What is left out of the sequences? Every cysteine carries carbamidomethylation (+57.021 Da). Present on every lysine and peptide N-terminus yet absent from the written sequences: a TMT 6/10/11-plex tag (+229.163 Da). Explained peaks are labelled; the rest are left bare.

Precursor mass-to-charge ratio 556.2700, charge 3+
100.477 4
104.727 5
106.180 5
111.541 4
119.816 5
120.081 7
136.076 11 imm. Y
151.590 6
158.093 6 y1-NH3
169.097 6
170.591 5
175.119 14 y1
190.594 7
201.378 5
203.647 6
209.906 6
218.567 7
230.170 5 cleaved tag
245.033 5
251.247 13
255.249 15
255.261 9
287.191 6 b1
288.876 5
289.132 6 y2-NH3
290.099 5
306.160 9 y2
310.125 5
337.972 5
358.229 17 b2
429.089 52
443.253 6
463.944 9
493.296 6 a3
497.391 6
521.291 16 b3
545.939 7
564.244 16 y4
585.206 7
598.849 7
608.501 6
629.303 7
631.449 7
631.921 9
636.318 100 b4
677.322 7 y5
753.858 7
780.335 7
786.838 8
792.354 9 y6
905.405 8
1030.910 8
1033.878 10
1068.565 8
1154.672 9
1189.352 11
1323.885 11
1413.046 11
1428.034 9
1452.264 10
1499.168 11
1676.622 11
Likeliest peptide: GAYDPAADLEEMR, almost certain
Elemental formula: C68[13C]4H112N17[15N]O25S
Monoisotopic mass: 1665.7871 Da
Mass error: +0.6 ppm
Neutral mass: 1665.788 Da
Order not fixed by the main ion series: P5-A7

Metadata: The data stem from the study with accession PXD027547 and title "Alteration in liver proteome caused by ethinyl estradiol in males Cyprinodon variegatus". The sample analysed here came from Cyprinodon variegatus. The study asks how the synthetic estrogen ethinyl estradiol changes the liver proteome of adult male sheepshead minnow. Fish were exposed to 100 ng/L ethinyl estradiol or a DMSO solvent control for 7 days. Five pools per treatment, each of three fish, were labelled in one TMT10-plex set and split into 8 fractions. Recorded for this sample: run type: fraction series; material: liver; sex: male; TMT mix: 5 ethinyl estradiol 100 ng/L pools and 5 solvent control (DMSO) pools; time: 7 days exposure. The protease used was trypsin. MS instrument: LTQ Orbitrap Elite.